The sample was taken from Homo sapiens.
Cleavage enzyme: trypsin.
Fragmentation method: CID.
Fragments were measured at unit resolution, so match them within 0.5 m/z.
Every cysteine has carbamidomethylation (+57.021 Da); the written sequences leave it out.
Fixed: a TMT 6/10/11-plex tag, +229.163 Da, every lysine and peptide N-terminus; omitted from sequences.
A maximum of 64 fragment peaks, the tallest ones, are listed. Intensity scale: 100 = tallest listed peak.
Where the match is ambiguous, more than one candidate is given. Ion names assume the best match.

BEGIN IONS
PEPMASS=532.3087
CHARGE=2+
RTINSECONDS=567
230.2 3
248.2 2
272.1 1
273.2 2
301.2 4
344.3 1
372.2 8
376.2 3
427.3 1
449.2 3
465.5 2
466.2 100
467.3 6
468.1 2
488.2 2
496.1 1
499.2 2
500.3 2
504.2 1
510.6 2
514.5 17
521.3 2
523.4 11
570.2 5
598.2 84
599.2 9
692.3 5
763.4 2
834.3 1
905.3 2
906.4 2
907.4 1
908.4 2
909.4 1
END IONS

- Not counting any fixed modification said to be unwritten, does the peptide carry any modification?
  The answer is no.

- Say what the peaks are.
  272.1 y2 +PR, 466.2 y4 +PP, 692.3 y6 +PE, 763.4 y7 +A, 301.2 b1 +A, 372.2 b2 +A, 598.2 b4 +PE, 449.2 y4-NH3, 523.4 precursor-H2O^2, 467.3 y4+i, 599.2 b4+i

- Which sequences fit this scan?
  AAPEPPPR, 95%

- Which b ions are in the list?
  b1, b2 and b4.

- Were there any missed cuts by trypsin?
  No missed cleavages.